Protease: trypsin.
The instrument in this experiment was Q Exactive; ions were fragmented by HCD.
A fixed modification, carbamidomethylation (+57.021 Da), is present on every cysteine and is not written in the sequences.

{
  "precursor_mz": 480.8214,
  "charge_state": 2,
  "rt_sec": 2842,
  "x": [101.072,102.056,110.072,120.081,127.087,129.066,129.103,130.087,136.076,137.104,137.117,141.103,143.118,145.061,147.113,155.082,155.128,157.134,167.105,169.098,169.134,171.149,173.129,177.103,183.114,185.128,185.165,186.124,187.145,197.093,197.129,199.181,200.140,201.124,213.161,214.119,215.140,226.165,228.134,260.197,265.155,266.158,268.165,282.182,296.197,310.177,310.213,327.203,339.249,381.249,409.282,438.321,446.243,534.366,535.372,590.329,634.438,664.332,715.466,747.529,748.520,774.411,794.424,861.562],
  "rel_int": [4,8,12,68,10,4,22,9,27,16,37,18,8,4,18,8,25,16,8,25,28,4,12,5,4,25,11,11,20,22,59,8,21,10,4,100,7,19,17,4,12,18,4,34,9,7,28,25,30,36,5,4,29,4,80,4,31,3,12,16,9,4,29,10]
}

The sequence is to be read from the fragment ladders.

For precursor m/z 480.8214 and charge 2+: neutral mass 959.628 Da.

In the y series, reading runs from the C-terminus and begins at water plus a proton (19.018):
y1 155.128: +136.110 = K(+8.01)
y2 226.165: +71.037 = A
y3 339.249: +113.084 = L/I
y4 438.321: +99.072 = V
y5 535.372: +97.051 = P
y6 634.438: +99.066 = V
y7 747.529: +113.091 = L/I
y8 861.562: +114.033 = N
Difference between MH+ and the last y ion: 99.07 = V

b series | from N-terminus | start H+ (1.007):
b2 214.119: +213.112 = a gap that could be G + R, or N + V
b3 327.203: +113.084 = L/I

The match is the peptide VNIVPVIAK(+8.01). Its calculated mass is 959.626 Da. The steps do not tell L from I, so the letters chosen there are not shown by the ladders.

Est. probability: 99%
Assigned peaks:
155.128 → y1 +K(+8.01)
226.165 → y2 +A
339.249 → y3 +I
438.321 → y4 +V
535.372 → y5 +P
634.438 → y6 +V
747.529 → y7 +I
861.562 → y8 +N
214.119 → b2 +VN
327.203 → b3 +I
137.117 → y1-H2O
197.093 → b2-NH3
310.177 → b3-NH3
186.124 → a2
296.197 → internal VPV
310.213 → internal IVP
381.249 → internal PVIA
409.282 → internal IVPV